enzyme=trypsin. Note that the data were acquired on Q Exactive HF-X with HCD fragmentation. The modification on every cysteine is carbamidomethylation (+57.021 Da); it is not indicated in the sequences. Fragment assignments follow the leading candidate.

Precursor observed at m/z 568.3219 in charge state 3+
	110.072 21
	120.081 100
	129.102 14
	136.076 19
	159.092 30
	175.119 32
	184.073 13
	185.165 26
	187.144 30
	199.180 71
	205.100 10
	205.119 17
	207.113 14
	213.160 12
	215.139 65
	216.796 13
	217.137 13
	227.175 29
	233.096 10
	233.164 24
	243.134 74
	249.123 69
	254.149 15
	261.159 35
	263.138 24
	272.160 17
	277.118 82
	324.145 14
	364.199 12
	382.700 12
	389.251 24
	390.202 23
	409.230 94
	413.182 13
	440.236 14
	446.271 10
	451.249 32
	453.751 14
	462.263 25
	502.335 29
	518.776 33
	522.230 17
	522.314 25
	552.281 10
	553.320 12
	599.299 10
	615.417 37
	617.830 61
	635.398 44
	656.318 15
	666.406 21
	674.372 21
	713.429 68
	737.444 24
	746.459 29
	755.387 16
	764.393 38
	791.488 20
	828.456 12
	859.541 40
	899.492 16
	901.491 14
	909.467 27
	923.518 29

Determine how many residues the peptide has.
A total of 16 residues.

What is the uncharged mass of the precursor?
Mass (neutral) 1701.944 Da, computed as (m/z − 1.00728) × 3.

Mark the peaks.
m/z 175.119: y1 +R
m/z 446.271: y4 +IAS
m/z 713.429: y7 +PGL
m/z 828.456: y8 +D
m/z 899.492: y9 +A
m/z 518.776: y10²⁺ +H
m/z 617.830: y12²⁺ +PT
m/z 674.372: y13²⁺ +L
m/z 243.134: b2 +IE
m/z 215.139: a2
m/z 254.149: internal IAS-H2O
m/z 272.160: internal IAS
m/z 522.230: internal PTHAD
m/z 110.072: immonium H

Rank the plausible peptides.
IEILPTHADPGLIASR (0.99)
Probable co-eluting peptide: VLWALLHQR, charge 2, m/z 568.34; its peaks: b2 213.160, y3 440.236, y4 553.320, y5 666.406, y6 737.444, y7 923.518